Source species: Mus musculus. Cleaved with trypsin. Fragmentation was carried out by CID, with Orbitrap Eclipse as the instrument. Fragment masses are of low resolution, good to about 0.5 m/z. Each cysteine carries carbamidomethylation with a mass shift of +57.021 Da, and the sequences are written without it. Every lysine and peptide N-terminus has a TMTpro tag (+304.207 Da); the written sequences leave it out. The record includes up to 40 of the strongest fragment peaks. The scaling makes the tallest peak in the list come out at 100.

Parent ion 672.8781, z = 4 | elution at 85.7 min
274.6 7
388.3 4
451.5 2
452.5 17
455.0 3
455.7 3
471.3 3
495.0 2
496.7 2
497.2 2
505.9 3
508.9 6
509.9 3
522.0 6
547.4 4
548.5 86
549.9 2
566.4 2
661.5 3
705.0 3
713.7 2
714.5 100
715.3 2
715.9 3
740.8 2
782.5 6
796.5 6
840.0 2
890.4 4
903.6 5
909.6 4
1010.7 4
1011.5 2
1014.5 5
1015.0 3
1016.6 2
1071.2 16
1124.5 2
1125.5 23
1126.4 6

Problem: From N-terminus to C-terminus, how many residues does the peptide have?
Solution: 16 amino acid residues.

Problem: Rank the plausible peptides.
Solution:
- AFASDITDPEEDKIPK	0.99

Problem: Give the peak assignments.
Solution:
451.5  y1
548.5  y2
661.5  y3
782.5  y8²⁺
796.5  b5
909.6  b6
1010.7  b7
1011.5  b7 isotope
1071.2  b14²⁺
1125.5  b8
1126.4  b8 isotope

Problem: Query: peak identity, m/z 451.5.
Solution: m/z 451.5 is identified as y1, representing the last residue (K), charge 1+.

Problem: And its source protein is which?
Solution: S-arrestin (Sag, P20443), residues 152 to 167.